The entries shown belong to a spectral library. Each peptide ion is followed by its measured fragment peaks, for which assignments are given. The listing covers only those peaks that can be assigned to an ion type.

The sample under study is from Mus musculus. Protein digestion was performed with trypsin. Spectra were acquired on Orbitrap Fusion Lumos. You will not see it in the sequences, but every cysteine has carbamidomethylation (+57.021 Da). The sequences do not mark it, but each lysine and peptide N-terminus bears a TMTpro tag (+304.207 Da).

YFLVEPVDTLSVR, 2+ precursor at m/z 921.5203
1374.760: 15.9 y12+
1227.693: 7.0 y11+
1114.607: 11.2 y10+
1015.539: 7.3 y9+
997.529: 3.4 y9-H2O+
956.537: 15.0 b5+
886.497: 49.3 y8+
869.471: 6.5 y8-NH3+
827.497: 12.8 b4+
728.428: 20.4 b3+
700.434: 6.7 a3+
690.377: 6.6 y6+
673.348: 3.4 y6-NH3+
615.345: 25.7 b2+
587.350: 9.1 a2+
575.350: 100.0 y5+
557.339: 6.1 y5-H2O+
474.302: 6.9 y4+
468.277: 31.8 b1+
440.282: 21.2 a1+
413.202: 11.4 int(PVDT)
361.219: 5.3 y3+
344.192: 7.8 y3-NH3+
326.170: 4.7 int(VEP)
312.154: 16.1 int(PVD)
305.213: 41.8 whole tag
274.186: 6.7 y2+
261.158: 4.3 int(FL)
257.160: 6.5 y2-NH3+
233.164: 4.0 int(FL-CO)
229.118: 7.5 int(VE)
227.102: 4.0 int(EP)
217.081: 3.5 int(DT)
215.138: 3.9 int(TL)
201.123: 7.0 int(LS)
199.107: 6.0 int(EP-CO)
197.128: 10.0 int(PV)
187.144: 3.7 int(TL-CO)
187.107: 6.3 int(SV)
183.112: 3.4 int(LS-H2O)
175.118: 39.4 y1+
169.133: 9.1 int(PV-CO)
159.112: 7.9 int(SV-CO)
158.092: 11.9 y1-NH3+
136.075: 16.2 Imm-Y
120.080: 24.6 Imm-F
Assignment confidence: firm, 99%